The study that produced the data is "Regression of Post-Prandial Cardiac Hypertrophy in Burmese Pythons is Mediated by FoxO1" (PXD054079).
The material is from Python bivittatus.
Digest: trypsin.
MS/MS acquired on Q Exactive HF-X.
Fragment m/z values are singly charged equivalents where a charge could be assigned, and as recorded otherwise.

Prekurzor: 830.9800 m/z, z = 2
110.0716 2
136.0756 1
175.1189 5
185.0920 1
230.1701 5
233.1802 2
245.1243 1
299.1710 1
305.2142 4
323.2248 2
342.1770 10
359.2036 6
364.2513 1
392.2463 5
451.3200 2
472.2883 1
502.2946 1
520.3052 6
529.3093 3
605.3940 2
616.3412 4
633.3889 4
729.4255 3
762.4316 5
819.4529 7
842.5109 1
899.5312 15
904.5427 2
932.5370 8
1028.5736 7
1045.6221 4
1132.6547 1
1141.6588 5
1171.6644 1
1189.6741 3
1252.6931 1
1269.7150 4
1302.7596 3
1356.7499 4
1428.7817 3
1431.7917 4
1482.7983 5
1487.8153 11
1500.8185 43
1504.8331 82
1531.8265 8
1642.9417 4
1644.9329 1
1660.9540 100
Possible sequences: {"(tmtpro)-SQIEGLISGLPSR": "99%"}
Chemical formula: C66[13C]7H126N18[15N]2O23; Bond coverage: 11 of 12; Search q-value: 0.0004; Organism: Python bivittatus; Neutral mass: 1659.945 Da; Stretches of unproven order: P11-S12
Identified fragments: 175.1189 y1, 245.1243 y2-NH3, 305.2142 whole tag, 342.1770 y3-NH3, 359.2036 y3, 364.2513 a1, 392.2463 b1, 472.2883 y4, 502.2946 b2-H2O, 520.3052 b2, 529.3093 y5, 605.3940 a3, 616.3412 y6, 633.3889 b3, 729.4255 y7, 762.4316 b4, 819.4529 b5, 842.5109 y8, 899.5312 y9, 904.5427 a6, 932.5370 b6, 1028.5736 y10, 1045.6221 b7, 1132.6547 b8, 1141.6588 y11, 1171.6644 b9-H2O, 1189.6741 b9, 1252.6931 y12-NH3, 1269.7150 y12, 1302.7596 b10, 1660.9540 parent